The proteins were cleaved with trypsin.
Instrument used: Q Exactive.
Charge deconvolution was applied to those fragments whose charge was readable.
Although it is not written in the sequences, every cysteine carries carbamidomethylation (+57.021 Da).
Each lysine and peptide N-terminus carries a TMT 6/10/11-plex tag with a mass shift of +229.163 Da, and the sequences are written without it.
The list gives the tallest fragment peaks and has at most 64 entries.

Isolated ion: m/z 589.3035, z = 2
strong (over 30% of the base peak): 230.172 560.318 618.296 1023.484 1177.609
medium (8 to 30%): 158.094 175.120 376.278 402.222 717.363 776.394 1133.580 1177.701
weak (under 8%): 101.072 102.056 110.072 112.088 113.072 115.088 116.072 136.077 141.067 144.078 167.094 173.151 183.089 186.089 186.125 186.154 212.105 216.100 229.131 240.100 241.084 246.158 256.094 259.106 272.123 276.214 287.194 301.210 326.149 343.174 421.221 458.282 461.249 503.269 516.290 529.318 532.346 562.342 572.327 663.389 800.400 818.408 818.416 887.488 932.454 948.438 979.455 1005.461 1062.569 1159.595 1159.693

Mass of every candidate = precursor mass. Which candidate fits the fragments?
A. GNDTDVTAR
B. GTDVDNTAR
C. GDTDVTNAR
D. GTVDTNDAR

C = GDTDVTNAR. Series b and y, matched ions: 4 for A, 7 for B, 12 for C and 4 for D.

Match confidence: 0.99
Fragment assignments: 112.088: immonium R-NH3, 158.094: y1-NH3, 175.120: y1, 229.131: y2-NH3, 230.172: tag ion, 246.158: y2, 287.194: b1, 343.174: y3-NH3, 402.222: b2, 461.249: y4, 503.269: b3, 560.318: y5, 618.296: b4, 717.363: b5, 776.394: y7, 800.400: b6-H2O, 818.408: b6, 932.454: b7, 1177.609: precursor